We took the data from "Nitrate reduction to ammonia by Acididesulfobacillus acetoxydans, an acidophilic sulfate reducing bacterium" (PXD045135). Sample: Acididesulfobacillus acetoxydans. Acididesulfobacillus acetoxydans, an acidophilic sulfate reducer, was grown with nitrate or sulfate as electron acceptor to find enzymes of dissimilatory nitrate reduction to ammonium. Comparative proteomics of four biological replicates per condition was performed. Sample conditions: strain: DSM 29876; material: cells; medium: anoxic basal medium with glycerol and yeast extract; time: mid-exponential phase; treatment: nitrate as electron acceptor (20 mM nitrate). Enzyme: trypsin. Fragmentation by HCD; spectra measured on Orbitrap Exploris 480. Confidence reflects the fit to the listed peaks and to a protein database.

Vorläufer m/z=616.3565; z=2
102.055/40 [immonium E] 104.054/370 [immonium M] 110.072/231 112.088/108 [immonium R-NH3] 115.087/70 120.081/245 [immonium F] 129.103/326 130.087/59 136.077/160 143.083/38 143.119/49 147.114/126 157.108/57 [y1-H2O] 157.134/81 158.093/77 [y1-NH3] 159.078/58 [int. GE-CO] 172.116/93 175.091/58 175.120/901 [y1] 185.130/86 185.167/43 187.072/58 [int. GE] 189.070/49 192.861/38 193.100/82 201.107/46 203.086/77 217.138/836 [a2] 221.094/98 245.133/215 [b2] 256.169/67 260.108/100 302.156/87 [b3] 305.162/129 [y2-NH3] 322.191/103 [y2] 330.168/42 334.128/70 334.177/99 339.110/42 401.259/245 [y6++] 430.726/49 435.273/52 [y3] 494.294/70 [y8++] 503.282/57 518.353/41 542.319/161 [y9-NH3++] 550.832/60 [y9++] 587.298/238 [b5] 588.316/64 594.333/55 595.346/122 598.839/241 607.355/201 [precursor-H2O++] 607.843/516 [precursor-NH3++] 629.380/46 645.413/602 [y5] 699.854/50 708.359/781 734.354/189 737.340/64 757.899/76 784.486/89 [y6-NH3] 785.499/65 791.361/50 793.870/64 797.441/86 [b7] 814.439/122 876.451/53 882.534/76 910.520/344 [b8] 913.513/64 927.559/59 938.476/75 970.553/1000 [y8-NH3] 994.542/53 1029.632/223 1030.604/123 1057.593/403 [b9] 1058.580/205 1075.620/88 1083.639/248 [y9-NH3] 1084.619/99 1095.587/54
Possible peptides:
* MLGERPLLFR [0.99]
Mods: none; Error: +6.3 ppm; Share of listed intensity explained: 58%; Bonds covered: 8 of 9; Species: Acididesulfobacillus acetoxydans; Order not shown by the fragments: P6-L7